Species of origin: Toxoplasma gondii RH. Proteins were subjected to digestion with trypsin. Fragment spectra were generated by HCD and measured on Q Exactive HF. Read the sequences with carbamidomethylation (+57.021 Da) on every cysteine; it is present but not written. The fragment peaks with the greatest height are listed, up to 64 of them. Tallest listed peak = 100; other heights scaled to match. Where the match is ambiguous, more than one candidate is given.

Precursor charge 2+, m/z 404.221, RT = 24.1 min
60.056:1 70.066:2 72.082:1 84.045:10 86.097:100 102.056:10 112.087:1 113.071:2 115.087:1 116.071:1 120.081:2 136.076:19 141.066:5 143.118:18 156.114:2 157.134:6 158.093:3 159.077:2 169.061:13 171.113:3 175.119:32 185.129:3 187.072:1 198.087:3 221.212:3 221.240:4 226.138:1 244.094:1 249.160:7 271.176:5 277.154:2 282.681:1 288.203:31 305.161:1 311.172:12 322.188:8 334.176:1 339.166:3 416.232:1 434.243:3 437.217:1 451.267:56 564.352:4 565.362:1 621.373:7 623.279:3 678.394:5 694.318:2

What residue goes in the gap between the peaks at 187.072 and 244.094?
The separation is 57.022, consistent with glycine (G) at residue mass 57.021.

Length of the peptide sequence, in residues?
7 residues in total.

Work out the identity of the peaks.
175.119 -> y1 +R | 288.203 -> y2 +L | 451.267 -> y3 +Y | 564.352 -> y4 +L | 282.681 -> y4(2+) | 621.373 -> y5 +G | 678.394 -> y6 +G | 187.072 -> b2 +EG | 244.094 -> b3 +G | 158.093 -> y1-17 | 271.176 -> y2-17 | 434.243 -> y3-17 | 169.061 -> b2-18 | 339.166 -> b4-18 | 102.056 -> a1 | 159.077 -> a2 | 143.118 -> int GL-28 | 171.113 -> int GL | 249.160 -> int LY-28 | 277.154 -> int LY | 334.176 -> int GLY | 84.045 -> Imm-E-18 | 86.097 -> Imm-L/I | 112.087 -> Imm-R-17 | 136.076 -> Imm-Y

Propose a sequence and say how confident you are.
- EGGLYLR (confidence 0.99)

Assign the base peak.
mz=86.097; ion=Imm-L/I; description=the immonium ion of leucine or isoleucine

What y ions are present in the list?
y1, y2, y3, y4, y5 and y6.